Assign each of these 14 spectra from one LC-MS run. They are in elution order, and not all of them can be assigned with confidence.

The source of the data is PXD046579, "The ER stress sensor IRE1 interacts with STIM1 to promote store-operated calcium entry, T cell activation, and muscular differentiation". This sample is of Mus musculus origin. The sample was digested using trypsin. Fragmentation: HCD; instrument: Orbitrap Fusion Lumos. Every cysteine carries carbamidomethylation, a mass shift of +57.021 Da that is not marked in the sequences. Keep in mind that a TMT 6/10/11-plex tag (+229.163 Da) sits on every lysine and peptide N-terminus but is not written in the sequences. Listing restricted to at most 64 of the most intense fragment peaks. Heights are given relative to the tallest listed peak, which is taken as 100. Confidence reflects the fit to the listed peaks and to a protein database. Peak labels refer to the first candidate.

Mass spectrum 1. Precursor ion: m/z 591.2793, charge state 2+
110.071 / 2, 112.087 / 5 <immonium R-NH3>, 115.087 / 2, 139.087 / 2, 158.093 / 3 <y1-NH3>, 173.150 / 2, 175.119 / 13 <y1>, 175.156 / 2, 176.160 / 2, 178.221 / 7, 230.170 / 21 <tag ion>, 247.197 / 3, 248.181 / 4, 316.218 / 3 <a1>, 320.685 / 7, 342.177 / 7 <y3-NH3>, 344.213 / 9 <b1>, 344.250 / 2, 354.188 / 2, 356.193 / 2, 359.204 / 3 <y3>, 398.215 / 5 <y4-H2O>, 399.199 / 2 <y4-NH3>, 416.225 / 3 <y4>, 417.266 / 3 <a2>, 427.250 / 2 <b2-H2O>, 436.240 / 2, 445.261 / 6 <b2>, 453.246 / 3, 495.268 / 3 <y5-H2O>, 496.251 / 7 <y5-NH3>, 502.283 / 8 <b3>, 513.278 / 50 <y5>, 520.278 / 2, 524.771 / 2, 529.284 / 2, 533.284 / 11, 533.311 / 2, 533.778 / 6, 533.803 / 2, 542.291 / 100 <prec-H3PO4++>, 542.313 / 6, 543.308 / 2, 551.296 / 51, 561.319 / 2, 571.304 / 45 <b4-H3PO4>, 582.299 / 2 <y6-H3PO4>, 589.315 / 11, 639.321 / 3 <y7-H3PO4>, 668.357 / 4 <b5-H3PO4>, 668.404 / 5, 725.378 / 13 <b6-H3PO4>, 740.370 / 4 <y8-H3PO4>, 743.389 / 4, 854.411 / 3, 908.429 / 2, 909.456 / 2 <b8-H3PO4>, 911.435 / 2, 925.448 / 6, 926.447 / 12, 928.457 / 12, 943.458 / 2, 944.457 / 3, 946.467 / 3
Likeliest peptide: NTGS(ph)PGPSR (0.99)

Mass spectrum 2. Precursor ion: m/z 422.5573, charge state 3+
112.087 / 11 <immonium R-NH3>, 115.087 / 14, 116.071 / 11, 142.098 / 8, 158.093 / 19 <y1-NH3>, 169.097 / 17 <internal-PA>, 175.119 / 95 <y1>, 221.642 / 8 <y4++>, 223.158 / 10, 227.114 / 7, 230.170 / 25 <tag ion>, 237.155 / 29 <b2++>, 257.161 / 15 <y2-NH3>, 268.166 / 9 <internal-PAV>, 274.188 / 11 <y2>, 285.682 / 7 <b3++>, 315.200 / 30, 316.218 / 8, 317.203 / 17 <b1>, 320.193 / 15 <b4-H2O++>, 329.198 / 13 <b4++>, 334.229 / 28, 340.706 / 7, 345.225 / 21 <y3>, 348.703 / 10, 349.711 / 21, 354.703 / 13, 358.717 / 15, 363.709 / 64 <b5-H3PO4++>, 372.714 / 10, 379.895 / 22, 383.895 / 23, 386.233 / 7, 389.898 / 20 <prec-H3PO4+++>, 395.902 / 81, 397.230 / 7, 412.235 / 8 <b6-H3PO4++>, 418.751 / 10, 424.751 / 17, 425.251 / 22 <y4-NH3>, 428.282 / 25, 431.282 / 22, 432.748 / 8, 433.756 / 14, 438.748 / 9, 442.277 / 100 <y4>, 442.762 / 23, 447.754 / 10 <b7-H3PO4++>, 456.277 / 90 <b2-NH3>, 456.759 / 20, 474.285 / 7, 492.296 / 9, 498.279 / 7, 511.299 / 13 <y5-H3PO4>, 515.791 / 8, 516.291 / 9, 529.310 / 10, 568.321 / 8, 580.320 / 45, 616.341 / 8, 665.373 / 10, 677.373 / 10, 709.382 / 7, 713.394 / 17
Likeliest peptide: SRPSS(ph)PAVR (0.55); alternatively SRPS(ph)SPAVR (0.45)

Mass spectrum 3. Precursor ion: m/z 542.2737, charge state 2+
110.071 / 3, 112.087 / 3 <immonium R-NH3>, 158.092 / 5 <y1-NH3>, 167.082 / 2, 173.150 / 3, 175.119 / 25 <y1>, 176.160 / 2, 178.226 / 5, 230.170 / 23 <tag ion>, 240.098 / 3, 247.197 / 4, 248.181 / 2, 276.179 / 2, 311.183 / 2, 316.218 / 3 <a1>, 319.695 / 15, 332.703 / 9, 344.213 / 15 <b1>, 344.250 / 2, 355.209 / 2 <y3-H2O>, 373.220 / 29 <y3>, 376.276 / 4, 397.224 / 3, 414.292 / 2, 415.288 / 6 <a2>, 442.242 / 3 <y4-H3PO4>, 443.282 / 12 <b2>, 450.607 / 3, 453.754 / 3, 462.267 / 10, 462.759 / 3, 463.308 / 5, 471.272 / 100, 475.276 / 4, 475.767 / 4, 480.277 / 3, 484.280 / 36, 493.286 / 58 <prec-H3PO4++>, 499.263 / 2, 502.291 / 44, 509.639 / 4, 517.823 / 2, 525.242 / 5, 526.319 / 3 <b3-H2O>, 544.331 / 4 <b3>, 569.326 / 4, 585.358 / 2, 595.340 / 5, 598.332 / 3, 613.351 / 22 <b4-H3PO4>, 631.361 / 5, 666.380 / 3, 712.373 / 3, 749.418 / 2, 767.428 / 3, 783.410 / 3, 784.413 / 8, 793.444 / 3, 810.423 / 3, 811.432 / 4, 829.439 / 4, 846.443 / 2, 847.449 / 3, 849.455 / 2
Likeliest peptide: NVTS(ph)PTR (0.95)

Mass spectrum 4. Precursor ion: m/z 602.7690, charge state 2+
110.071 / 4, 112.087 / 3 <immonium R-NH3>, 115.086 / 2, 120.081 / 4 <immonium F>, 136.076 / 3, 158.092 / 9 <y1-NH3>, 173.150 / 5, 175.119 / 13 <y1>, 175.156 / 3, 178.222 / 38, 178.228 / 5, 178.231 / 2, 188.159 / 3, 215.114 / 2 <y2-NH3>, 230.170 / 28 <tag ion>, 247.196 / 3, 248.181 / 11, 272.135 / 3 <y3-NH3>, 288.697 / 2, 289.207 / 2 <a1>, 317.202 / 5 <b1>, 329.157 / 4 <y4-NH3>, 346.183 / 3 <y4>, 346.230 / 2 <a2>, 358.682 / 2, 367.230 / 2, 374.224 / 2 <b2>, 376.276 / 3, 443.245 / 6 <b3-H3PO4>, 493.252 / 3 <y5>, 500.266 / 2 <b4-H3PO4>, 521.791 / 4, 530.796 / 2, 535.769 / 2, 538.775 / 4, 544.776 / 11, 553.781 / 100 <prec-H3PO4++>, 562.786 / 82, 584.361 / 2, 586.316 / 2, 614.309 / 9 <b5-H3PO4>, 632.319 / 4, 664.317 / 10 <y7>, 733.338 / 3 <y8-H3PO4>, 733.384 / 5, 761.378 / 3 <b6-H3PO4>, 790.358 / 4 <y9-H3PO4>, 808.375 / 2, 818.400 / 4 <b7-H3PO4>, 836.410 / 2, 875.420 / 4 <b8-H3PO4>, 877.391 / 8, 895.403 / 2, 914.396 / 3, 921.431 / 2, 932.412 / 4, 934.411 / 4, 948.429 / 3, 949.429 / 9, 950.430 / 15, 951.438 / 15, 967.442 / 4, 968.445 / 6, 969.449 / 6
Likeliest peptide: SGS(ph)GNFGGGR (0.99)

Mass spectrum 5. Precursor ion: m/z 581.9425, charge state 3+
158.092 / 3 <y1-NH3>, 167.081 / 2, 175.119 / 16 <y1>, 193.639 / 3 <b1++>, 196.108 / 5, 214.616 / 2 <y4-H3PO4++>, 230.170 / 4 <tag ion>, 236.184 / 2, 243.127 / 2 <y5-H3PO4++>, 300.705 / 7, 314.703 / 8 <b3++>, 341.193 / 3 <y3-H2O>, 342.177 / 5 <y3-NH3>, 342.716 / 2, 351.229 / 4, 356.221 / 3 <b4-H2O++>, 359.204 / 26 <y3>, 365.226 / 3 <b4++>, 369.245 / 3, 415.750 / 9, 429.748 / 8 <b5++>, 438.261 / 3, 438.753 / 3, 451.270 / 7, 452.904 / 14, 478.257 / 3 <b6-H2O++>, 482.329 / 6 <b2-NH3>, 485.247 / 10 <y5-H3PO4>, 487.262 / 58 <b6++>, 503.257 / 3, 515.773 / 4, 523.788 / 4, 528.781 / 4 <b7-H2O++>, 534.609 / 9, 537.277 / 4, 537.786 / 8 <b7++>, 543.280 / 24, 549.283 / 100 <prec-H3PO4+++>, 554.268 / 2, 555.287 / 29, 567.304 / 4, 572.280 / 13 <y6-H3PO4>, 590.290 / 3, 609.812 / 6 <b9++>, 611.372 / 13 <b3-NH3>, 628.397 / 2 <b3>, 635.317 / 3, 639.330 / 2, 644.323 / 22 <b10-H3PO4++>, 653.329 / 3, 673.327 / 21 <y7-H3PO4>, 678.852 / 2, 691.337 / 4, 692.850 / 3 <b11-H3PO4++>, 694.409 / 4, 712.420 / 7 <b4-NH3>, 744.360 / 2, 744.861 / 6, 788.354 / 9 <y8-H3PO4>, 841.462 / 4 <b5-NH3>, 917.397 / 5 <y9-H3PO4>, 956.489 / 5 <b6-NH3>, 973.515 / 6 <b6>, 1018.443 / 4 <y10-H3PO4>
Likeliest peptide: RLETEDTSGS(ph)PSR (0.98)

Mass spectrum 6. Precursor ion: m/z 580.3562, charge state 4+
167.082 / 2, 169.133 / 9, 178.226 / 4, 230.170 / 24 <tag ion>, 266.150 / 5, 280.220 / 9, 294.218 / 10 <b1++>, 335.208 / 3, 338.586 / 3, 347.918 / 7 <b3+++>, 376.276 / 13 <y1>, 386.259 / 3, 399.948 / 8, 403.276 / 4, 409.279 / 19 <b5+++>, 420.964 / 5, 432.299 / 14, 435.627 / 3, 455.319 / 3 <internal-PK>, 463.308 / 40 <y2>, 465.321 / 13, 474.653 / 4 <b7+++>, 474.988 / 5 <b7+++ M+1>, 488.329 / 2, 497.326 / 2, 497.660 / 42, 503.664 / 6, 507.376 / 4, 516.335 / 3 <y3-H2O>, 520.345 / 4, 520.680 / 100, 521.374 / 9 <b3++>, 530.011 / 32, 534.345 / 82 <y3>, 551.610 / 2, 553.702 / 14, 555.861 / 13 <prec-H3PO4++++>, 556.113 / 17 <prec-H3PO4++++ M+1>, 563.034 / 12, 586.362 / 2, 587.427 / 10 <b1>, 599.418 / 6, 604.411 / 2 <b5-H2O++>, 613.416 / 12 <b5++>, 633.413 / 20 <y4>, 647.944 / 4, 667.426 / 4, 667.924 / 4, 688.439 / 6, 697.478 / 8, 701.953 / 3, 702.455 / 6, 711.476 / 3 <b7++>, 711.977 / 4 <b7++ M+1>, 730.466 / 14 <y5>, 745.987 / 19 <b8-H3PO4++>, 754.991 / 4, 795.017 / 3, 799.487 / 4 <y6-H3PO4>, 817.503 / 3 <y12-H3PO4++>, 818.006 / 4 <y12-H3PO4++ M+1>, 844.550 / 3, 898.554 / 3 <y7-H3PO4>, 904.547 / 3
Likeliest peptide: KPKPSPVS(ph)PVASK (0.95)

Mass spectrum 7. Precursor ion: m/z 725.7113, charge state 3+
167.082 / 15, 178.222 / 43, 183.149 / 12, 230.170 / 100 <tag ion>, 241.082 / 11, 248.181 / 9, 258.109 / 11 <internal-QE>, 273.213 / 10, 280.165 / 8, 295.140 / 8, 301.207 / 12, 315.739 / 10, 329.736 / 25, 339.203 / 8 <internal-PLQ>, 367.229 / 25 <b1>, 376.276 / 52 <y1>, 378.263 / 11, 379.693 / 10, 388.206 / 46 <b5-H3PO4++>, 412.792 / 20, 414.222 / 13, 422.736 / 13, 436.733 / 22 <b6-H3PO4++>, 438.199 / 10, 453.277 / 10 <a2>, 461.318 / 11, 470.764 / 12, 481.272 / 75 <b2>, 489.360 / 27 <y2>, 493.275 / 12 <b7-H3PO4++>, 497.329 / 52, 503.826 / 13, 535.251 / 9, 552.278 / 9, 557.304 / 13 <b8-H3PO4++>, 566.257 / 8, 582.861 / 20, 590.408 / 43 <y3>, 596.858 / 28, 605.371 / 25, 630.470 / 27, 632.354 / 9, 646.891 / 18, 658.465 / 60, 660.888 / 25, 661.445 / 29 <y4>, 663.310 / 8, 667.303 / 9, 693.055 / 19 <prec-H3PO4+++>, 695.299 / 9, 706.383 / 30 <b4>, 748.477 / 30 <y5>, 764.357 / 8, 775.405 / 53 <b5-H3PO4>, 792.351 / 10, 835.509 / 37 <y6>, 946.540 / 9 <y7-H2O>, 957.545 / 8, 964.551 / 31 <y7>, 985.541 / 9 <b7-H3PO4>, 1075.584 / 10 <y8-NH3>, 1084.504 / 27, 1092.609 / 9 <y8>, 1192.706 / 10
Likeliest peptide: HNPQS(ph)PLQESSATLK (0.99)

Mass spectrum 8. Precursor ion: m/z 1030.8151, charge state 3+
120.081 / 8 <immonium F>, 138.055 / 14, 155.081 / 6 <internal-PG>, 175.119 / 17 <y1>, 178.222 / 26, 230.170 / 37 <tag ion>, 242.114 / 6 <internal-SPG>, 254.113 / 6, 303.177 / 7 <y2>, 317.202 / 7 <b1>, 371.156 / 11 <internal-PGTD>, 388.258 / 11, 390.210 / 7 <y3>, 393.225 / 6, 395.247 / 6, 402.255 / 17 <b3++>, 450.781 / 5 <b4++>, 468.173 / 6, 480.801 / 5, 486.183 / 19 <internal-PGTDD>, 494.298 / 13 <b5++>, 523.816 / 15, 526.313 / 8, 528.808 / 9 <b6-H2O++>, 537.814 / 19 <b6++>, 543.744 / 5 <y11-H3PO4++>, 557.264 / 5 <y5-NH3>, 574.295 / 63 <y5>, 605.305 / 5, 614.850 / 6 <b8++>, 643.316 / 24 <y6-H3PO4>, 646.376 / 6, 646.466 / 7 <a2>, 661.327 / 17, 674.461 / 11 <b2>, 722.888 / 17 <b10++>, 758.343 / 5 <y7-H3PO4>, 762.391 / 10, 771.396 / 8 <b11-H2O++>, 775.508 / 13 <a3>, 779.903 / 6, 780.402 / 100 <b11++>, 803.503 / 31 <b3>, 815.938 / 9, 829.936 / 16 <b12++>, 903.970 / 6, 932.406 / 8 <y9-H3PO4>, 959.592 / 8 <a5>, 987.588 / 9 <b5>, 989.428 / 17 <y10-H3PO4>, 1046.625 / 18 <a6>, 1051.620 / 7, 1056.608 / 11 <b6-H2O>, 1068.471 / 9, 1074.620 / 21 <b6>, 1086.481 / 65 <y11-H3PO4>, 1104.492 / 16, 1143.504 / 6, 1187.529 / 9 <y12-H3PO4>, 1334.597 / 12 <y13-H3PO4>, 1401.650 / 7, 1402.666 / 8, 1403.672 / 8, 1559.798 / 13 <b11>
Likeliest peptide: SKEPSSPGTDDVFTPGSSDS(ph)PSSQR (0.80); alternatively SKEPSSPGTDDVFTPGSS(ph)DSPSSQR (0.10); alternatively SKEPSSPGTDDVFTPGS(ph)SDSPSSQR (0.10)

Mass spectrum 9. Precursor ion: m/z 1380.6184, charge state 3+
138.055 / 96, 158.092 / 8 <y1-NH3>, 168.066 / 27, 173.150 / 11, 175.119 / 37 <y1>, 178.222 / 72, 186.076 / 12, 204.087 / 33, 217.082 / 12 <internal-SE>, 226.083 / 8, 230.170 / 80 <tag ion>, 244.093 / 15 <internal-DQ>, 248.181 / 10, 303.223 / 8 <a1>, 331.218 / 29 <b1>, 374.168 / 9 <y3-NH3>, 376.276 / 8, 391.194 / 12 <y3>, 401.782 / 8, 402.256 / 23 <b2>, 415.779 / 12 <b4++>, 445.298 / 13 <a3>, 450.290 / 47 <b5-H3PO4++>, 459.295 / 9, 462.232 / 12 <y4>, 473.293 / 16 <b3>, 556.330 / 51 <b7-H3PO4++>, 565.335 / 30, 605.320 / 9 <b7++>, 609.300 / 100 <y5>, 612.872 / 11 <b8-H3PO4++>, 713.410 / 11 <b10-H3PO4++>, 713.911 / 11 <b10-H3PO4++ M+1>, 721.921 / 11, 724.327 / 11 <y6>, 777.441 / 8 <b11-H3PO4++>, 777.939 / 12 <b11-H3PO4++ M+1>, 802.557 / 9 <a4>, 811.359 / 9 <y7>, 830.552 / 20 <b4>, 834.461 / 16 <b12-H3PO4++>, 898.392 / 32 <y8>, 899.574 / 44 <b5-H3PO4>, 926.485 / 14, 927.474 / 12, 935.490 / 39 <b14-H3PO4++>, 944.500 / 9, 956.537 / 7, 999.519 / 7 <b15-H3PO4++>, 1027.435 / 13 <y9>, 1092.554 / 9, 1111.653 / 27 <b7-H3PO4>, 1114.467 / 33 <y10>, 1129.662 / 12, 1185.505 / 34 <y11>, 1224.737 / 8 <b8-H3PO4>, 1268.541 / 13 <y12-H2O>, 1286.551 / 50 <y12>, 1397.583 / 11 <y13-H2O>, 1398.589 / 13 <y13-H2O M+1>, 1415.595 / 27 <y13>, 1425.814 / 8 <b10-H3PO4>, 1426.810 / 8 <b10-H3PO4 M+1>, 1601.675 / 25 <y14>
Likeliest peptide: TAAKS(ph)PDLSNQNSDQANEEWETASESSDFASER (0.99)

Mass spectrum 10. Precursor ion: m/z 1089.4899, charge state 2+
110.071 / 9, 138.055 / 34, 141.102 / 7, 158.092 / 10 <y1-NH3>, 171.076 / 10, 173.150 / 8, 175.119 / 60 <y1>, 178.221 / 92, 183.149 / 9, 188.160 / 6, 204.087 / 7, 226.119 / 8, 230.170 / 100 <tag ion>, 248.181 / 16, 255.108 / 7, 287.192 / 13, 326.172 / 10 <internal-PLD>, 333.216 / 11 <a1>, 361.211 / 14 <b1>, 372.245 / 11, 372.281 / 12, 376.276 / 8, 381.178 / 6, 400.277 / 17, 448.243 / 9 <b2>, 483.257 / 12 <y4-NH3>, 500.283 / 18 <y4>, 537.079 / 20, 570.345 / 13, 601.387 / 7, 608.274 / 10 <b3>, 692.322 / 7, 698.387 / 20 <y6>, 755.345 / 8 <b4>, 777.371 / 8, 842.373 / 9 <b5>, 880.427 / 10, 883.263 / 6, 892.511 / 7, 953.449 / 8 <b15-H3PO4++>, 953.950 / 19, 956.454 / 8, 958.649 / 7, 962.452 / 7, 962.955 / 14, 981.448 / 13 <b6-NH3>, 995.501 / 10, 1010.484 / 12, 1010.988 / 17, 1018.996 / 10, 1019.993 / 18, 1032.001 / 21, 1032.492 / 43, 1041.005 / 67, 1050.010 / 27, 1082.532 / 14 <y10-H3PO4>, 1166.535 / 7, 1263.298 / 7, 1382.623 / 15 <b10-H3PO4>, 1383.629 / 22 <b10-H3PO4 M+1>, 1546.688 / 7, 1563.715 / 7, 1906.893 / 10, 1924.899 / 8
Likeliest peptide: MSCFSRPSMS(ph)PTPLDR (0.80); alternatively MSCFSRPS(ph)MSPTPLDR (0.15)

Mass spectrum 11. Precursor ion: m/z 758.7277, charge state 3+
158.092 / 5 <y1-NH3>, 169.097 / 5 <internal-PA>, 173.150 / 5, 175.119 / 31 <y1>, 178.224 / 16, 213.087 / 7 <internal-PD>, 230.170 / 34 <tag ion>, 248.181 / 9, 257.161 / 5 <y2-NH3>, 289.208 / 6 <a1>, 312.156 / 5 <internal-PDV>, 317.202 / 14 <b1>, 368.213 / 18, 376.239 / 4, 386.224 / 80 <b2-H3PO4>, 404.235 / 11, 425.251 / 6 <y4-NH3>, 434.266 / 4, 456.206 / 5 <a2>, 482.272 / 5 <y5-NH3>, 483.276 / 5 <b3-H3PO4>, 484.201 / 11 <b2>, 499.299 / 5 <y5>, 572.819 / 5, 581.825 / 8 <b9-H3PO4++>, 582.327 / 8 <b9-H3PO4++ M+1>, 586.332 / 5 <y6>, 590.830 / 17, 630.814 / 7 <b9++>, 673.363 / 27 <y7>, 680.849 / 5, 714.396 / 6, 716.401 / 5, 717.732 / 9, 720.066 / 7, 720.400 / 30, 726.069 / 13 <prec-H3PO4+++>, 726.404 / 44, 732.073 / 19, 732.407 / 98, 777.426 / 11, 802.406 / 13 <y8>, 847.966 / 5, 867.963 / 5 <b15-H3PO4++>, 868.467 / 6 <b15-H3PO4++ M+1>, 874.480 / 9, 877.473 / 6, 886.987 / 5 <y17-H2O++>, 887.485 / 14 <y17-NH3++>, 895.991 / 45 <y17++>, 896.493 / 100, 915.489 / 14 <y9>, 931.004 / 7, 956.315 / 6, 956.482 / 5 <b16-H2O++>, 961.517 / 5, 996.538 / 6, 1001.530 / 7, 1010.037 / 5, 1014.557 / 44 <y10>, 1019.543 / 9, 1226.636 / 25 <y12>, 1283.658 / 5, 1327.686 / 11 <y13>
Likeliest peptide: SS(ph)PPLRTPDVLESSGPAVR (0.95)

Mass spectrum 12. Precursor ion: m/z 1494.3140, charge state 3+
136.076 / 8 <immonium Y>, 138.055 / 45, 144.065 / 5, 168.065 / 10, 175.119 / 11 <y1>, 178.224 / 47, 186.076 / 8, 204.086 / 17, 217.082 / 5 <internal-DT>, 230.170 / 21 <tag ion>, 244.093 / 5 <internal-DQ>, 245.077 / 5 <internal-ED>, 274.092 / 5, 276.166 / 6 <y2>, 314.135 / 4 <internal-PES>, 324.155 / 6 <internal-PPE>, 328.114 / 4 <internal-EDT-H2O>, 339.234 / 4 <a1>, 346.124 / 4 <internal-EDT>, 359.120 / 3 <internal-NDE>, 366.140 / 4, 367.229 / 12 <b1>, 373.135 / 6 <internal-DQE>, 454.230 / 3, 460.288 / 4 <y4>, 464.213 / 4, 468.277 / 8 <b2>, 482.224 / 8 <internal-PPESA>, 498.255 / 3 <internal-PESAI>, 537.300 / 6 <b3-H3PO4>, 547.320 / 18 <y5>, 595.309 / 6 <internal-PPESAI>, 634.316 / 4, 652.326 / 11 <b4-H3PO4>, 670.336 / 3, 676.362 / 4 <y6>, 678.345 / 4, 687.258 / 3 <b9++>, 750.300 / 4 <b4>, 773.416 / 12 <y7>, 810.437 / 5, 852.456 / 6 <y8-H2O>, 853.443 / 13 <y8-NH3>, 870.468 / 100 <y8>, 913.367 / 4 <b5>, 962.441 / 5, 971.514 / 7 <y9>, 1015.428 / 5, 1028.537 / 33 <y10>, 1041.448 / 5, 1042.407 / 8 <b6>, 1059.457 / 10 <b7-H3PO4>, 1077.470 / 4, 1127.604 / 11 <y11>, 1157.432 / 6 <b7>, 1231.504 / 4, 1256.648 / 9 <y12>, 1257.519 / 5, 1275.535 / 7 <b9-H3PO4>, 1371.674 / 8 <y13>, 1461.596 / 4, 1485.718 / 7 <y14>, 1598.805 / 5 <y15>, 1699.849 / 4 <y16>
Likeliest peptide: HTS(ph)DYEDTDTEGGAYTDQELDETLNDEVGTPPESAITR (0.80); alternatively HTSDYEDT(ph)DTEGGAYTDQELDETLNDEVGTPPESAITR (0.10)

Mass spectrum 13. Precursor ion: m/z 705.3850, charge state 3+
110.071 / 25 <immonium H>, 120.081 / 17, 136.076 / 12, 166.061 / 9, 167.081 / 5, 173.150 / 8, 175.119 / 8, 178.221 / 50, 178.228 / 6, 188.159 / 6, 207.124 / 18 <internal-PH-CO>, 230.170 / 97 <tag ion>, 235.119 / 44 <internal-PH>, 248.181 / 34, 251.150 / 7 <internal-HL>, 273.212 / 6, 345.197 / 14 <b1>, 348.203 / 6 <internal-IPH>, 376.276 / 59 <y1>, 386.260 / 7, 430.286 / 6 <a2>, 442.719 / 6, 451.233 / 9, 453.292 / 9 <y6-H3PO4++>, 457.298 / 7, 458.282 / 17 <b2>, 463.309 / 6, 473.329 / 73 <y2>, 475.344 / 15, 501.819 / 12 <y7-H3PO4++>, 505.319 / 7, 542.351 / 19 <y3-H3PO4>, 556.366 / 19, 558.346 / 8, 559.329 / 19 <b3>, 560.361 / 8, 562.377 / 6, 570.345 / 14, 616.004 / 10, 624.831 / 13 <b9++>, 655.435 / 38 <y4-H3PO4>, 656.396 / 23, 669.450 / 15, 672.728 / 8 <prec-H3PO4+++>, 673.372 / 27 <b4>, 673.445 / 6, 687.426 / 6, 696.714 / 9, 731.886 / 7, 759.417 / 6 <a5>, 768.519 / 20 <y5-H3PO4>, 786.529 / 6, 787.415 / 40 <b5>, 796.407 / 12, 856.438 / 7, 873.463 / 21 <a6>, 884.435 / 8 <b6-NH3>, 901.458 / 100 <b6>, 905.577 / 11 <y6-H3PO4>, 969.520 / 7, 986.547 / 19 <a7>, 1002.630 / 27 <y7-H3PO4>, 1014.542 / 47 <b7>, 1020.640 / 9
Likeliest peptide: DLTNNNIPHLLS(ph)PK (0.99)

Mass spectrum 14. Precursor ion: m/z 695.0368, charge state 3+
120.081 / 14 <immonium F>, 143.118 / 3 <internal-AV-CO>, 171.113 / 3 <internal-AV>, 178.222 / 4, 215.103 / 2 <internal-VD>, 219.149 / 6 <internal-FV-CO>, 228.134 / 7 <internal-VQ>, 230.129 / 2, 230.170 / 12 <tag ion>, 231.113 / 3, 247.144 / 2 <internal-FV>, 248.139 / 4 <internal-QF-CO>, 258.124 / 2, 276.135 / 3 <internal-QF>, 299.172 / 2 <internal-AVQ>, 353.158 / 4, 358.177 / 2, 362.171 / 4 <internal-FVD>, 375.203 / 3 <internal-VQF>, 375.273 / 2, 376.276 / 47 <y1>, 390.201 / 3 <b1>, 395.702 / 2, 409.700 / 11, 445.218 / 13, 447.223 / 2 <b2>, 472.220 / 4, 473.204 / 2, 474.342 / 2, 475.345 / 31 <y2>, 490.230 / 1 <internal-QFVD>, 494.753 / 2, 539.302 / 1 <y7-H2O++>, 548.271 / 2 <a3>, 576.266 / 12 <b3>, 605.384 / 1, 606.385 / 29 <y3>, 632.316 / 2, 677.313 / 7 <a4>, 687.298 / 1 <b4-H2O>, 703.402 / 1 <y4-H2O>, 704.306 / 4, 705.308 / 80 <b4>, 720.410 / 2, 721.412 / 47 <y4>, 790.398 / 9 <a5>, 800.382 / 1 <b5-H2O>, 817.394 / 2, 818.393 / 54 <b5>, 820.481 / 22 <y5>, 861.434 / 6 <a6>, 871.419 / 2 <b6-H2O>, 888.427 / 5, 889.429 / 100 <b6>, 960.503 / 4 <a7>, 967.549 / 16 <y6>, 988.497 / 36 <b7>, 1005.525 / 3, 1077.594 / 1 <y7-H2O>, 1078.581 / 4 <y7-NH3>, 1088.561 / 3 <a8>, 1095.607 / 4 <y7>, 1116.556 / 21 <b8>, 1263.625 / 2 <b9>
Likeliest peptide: CGEEIAVQFVDMVK (0.99)